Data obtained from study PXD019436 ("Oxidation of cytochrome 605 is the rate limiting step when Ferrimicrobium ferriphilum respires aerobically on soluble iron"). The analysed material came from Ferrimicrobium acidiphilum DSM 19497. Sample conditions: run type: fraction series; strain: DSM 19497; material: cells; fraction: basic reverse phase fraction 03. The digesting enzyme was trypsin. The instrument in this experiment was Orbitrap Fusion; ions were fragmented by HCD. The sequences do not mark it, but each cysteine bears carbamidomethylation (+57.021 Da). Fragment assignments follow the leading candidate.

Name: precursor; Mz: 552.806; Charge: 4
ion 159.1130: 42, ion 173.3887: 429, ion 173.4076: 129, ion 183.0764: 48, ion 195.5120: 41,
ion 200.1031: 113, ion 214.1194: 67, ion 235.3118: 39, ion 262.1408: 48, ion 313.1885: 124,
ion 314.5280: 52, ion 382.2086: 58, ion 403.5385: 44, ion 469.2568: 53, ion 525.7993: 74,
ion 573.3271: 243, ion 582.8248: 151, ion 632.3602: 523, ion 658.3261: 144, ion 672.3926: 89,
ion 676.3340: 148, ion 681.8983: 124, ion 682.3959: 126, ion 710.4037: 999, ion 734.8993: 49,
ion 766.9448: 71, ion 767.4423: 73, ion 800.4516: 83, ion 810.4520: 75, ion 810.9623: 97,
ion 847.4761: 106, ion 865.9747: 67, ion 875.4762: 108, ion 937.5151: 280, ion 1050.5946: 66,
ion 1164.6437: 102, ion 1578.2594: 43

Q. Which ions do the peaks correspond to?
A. b2-NH3 at 183.08 | b2 at 200.10 | int. VN at 214.12 | y2 at 262.14 | b3 at 313.19 | y8²⁺ at 469.26 | y9²⁺ at 525.80 | y5 at 573.33 | y10²⁺ at 582.82 | y11²⁺ at 632.36 | b6-H2O at 658.33 | y6 at 672.39 | b6 at 676.33 | y12²⁺ at 681.90 | y12²⁺ isotope at 682.40 | y13²⁺ at 710.40 | y14²⁺ at 766.94 | y14²⁺ isotope at 767.44 | y7 at 800.45 | y15²⁺ at 810.45 | y16-H2O²⁺ at 865.97 | y8 at 937.52 | y9 at 1050.59 | y10 at 1164.64

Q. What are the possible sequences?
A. AQLFESLGVVNIHQVPTLDK (99%)

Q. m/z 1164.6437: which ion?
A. The identity of the m/z 1164.6437 peak is y10: the last 10 residues (NIHQVPTLDK), charge 1+.

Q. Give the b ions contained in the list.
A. b2, b3 and b6.